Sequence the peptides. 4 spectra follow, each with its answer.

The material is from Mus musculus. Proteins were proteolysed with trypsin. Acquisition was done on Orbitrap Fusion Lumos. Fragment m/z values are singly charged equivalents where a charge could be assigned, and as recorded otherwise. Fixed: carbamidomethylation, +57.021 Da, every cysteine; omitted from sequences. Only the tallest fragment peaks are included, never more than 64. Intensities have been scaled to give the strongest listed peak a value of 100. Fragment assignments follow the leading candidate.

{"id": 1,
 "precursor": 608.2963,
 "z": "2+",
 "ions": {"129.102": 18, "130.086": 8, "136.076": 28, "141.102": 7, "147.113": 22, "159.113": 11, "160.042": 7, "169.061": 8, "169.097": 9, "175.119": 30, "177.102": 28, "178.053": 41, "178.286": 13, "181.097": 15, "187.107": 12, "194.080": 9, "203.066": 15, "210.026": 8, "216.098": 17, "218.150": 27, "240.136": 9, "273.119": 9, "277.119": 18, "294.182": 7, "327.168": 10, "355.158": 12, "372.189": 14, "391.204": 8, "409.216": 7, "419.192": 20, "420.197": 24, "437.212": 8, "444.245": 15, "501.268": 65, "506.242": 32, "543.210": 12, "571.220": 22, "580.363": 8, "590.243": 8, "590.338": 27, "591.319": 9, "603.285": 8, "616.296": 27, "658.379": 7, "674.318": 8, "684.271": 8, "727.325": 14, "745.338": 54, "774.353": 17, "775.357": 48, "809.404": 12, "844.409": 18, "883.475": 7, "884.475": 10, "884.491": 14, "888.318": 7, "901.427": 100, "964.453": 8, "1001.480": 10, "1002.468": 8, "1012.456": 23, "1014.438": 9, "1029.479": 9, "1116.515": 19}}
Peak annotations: {"y1-H2O": 129.102, "y1-NH3": 130.086, "y1": 147.113, "a2": 159.113, "b2-H2O": 169.097, "b2": 187.107, "internal-SQ": 216.098, "y2": 218.150, "internal-SQG": 273.119, "b4-NH3": 355.158, "b4": 372.189, "y4": 444.245, "y5": 501.268, "y10-H2O++": 506.242, "y6": 616.296, "y7-H2O": 727.325, "y7": 745.338, "y8": 844.409, "y9": 901.427, "y10-NH3": 1012.456, "y10": 1029.479, "y11": 1116.515}
Top hit: VSQGVEDGPEAK
Reliability: 99%
Runners-up: none close
Formula: C50H82N14O21 | Mass error: +0.1 ppm | Matched intensity: 48% | Observed mass: 1214.578 Da

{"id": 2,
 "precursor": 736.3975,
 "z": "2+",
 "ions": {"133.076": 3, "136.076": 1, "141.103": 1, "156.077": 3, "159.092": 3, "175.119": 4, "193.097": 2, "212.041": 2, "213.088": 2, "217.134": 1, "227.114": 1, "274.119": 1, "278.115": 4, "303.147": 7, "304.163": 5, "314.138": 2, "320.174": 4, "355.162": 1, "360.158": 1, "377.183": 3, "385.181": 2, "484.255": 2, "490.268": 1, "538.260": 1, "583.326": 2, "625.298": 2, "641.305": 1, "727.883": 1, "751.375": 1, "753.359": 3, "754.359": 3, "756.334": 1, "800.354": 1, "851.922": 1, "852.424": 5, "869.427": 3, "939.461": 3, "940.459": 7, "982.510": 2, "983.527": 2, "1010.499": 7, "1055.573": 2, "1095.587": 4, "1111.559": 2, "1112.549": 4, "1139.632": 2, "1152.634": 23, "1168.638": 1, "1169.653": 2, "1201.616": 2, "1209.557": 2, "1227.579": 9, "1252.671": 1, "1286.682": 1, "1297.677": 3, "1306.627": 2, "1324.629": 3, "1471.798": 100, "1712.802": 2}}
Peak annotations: {"imm. Y": 136.076, "y1": 175.119, "y2": 304.163, "y5": 641.305, "p-NH3++": 727.883, "y6": 756.334, "y7": 869.427, "y8": 982.510, "b10": 1168.638, "b11": 1297.677, "p": 1471.798}
Top hit: YKVVIIDEAHER
Reliability: 90%
Runners-up: none close
Formula: C66H106N18O20 | Mass error: -1.8 ppm | Matched intensity: 46% | Observed mass: 1470.780 Da

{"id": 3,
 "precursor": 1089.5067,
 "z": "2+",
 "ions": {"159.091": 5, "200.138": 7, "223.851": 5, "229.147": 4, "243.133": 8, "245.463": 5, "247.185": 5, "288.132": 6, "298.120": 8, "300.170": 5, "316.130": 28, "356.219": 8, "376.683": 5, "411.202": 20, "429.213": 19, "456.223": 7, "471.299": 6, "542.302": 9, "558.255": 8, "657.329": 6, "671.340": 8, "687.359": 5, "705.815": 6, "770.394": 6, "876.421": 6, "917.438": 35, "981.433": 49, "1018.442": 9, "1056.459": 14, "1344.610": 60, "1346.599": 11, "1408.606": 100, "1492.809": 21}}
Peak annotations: {"imm. W": 159.091, "y2-H2O": 200.138, "internal-IE": 243.133, "a2": 288.132, "b2-H2O": 298.120, "internal-WL": 300.170, "b2": 316.130, "internal-LIE": 356.219, "b3-H2O": 411.202, "b3": 429.213, "b4": 542.302, "b5": 671.340, "y8-CH4SO": 917.438, "y8": 981.433, "y13-CH4SO": 1344.610, "y13": 1408.606}
Top hit: EWLIEVPGSADPM[+15.9949]EDQFAK
Reliability: 90%
Runners-up: none close
Formula: C97H144N22O33S | Mass error: +0.1 ppm | Matched intensity: 74% | Observed mass: 2176.999 Da

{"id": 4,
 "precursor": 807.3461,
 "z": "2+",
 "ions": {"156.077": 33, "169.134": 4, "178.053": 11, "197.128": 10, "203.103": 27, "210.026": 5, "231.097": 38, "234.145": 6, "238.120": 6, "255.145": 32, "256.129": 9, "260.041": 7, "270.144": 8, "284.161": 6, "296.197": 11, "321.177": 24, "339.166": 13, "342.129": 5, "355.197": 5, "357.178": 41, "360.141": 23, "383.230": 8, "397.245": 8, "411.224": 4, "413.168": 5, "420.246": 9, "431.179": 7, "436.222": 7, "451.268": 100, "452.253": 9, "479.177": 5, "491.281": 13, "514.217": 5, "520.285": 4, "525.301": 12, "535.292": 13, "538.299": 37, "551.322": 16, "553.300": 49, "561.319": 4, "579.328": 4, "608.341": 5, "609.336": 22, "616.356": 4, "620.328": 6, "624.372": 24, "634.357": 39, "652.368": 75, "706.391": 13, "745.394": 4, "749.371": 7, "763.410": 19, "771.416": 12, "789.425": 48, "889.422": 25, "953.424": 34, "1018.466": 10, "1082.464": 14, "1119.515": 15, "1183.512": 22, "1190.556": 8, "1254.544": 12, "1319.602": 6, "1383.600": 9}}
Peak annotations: {"a2": 203.103, "b2": 231.097, "y2": 234.145, "y3": 321.177, "b3-H2O": 342.129, "b3": 360.141, "b4-H2O": 413.168, "y4": 420.246, "b4": 431.179, "y5": 491.281, "b5-H2O": 514.217, "y6": 620.328, "y7": 749.371, "y9-CH4SO": 889.422, "y9": 953.424, "y10-CH4SO": 1018.466, "y10": 1082.464, "y11-CH4SO": 1119.515, "y11": 1183.512, "y12-CH4SO": 1190.556, "y12": 1254.544, "y13-CH4SO": 1319.602, "y13": 1383.600}
Top hit: TEEATEGM[+15.9949]EEAVSSK
Reliability: 99%
Runners-up: none close
Formula: C63H104N16O31S | Mass error: +0.1 ppm | Matched intensity: 31% | Observed mass: 1612.678 Da